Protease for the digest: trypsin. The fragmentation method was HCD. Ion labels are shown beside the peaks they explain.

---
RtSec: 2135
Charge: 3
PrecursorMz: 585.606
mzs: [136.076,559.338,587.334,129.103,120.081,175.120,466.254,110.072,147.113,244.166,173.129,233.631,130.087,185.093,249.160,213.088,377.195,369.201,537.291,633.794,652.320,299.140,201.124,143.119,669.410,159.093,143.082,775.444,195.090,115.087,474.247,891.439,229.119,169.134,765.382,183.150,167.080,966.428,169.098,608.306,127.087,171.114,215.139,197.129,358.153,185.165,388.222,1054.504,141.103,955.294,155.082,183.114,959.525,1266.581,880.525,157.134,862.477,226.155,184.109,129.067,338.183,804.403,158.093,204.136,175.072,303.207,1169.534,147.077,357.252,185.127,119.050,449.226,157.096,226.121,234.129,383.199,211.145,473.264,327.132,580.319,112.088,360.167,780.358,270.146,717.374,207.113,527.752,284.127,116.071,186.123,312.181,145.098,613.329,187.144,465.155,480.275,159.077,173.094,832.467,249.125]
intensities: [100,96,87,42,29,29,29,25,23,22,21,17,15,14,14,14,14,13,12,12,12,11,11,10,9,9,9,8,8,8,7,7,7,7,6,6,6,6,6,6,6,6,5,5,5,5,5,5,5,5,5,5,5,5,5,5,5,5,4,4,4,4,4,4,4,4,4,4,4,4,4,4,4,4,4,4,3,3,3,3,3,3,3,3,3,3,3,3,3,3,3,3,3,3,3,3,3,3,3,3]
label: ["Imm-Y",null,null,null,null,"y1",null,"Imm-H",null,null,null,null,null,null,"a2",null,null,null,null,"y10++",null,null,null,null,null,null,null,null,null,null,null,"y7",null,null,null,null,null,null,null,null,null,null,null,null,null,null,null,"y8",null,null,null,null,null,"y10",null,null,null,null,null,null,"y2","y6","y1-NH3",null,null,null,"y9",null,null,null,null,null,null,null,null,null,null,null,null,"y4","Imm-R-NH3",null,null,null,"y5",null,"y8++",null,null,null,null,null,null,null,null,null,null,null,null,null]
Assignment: LYPDPDYSSHIEYR 99%
Mods: none | Monoisotopic mass: 1753.7948 Da | Share of listed intensity explained: 22% | Precursor neutral mass: 1753.796 Da